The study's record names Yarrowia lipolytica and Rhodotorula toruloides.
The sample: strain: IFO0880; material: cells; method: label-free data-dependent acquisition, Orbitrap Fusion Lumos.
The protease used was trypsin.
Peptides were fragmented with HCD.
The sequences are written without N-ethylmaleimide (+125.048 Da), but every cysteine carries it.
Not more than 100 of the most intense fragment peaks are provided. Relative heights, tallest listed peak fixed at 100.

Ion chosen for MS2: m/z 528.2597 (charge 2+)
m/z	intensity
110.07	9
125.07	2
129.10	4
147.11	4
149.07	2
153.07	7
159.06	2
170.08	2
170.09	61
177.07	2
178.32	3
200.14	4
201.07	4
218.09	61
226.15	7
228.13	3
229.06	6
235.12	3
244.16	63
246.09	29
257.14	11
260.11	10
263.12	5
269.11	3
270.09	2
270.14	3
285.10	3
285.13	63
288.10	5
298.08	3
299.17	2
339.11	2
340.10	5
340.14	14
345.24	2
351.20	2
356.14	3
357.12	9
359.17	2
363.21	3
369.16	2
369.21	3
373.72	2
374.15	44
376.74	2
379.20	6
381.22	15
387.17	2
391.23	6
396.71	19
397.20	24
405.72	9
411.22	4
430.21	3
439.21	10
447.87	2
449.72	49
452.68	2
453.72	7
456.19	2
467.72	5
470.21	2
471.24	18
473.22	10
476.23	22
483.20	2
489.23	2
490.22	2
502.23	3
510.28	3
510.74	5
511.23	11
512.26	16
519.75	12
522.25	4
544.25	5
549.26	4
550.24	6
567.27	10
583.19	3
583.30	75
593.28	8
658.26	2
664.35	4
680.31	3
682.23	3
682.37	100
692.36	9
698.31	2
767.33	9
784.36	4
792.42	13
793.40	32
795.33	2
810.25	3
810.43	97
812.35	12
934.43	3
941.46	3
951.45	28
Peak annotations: y1 +K 147.11 | y2 +P 244.16 | y3 +H 381.22 | y4 +M 512.26 | y5 +A 583.30 | y6 +V 682.37 | y7 +Q 810.43 | y7++ 405.72 | y8 +M 941.46 | y8++ 471.24 | b2 +NM 246.09 | b3 +Q 374.15 | b4 +V 473.22 | b5 +A 544.25 | b7 +MH 812.35 | y1-H2O 129.10 | y2-H2O 226.15 | y3-H2O 363.21 | y7-NH3 793.40 | y7-NH3++ 397.20 | b2-NH3 229.06 | b3-H2O 356.14 | b3-NH3 357.12 | b4-NH3 456.19 | b7-NH3 795.33 | a2 218.09 | a7 784.36 | parent-NH3++ 519.75 | internal QV-CO 200.14 | internal QV 228.13 | internal HP 235.12 | internal MQ 260.11 | internal QVA 299.17 | internal AMH 340.14 | internal MQV 359.17 | internal MQVA 430.21 | internal VAMH 439.21 | imm H 110.07
Candidates, best first:
#1 NMQVAMHPK (99%)
Elemental formula: C44H74N14O12S2
Calculated monoisotopic mass: 1054.5052 Da
Share of listed intensity explained: 61%
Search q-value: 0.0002
Observed mass: 1054.505 Da